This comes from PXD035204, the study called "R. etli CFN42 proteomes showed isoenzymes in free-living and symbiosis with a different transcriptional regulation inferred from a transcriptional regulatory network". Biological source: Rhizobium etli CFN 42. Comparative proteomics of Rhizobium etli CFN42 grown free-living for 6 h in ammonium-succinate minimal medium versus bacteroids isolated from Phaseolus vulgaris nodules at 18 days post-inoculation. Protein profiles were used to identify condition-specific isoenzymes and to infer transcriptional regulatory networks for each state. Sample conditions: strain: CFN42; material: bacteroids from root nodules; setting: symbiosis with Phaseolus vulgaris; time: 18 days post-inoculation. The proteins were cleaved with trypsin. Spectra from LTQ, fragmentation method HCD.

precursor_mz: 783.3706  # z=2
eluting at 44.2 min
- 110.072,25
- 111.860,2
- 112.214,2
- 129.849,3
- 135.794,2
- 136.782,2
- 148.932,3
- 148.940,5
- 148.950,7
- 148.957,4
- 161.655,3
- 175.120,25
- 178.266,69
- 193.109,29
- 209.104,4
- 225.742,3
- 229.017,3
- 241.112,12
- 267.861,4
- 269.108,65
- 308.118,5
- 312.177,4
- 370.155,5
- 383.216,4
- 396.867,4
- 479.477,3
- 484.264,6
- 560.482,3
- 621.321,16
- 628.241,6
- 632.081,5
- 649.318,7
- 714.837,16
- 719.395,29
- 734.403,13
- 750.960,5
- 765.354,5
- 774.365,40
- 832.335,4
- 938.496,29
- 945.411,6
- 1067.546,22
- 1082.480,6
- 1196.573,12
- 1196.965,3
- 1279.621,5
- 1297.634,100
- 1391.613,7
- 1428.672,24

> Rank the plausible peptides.
HMTEEGFLHTAHR
Conf.: 0.99

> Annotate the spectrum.
Imm-H 110.072, y1 175.120, internal AH 209.104, a2 241.112, b2 269.108, y2 312.177, b3 370.155, y3 383.216, y4 484.264, y5 621.321, b5 628.241, y11(2+) 649.318, y12(2+) 714.837, y6 734.403, prec-H2O(2+) 774.365, b7 832.335, y8 938.496, b8 945.411, y9 1067.546, b9 1082.480, y10 1196.573, y11-H2O 1279.621, y11 1297.634, b12 1391.613, y12 1428.672